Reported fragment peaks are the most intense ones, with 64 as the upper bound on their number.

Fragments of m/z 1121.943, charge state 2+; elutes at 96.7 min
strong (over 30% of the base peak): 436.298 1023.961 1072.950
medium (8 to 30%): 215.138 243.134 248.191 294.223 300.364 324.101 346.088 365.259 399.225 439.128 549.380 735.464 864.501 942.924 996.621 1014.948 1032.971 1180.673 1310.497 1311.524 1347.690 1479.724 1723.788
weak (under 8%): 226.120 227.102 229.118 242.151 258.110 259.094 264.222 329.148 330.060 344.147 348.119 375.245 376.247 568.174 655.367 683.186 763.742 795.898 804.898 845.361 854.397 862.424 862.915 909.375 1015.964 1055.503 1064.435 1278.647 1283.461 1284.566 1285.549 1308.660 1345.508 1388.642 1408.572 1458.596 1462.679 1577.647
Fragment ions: y2 +LR(+6.02) at 294.223, y3 +A at 365.259, y4 +A at 436.298, y5 +I at 549.380, y6 +W at 735.464, y7 +E at 864.501, y8 +K(+4.03) at 996.621, y10 +S(+79.97)D at 1278.647, b2 +YC(+57.02) at 324.101, b3 +D at 439.128, b4 +E at 568.174, y10-H3PO4 at 1180.673, p-H3PO4++ at 1072.950
Best match: YC(+57.02)DEDS(+79.97)DS(+79.97)DK(+4.03)EWIAALR(+6.02)
How sure: 99%
Modifications: carbamidomethylation on C2, phosphorylation on S6, phosphorylation on S8, a SILAC label on K10 and a heavy SILAC label on R17
Formula: C81[13C]6H127[2H]4N23O40P2S
Theoretical neutral mass: 2241.8572 Da
Intensity explained: 32%
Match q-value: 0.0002
Source protein: E3 ubiquitin-protein ligase Praja-1 (PJA1, Q8NG27)
Protein positions: 360-376
Taxon: Homo sapiens
Measured neutral mass: 2241.871 Da
Order taken from the database: Y1-C2, D5-D7, S8-D9, L16-R17

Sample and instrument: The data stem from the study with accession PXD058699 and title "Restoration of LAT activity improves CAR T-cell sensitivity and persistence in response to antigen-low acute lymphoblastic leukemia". Derived from Homo sapiens. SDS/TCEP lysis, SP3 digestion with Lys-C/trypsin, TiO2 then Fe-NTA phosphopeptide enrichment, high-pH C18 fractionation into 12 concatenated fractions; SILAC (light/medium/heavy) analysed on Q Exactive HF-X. The sample: strain: Jurkat (CD22BBz CAR clone) co-incubated with NALM6; material: cells; time: 15 min co-incubation; extract: phosphopeptides (TiO2 and Fe-NTA enrichment); fraction: high pH fraction 6. Proteolysis: trypsin. MS2 spectra: HCD, acquired on Q Exactive HF-X.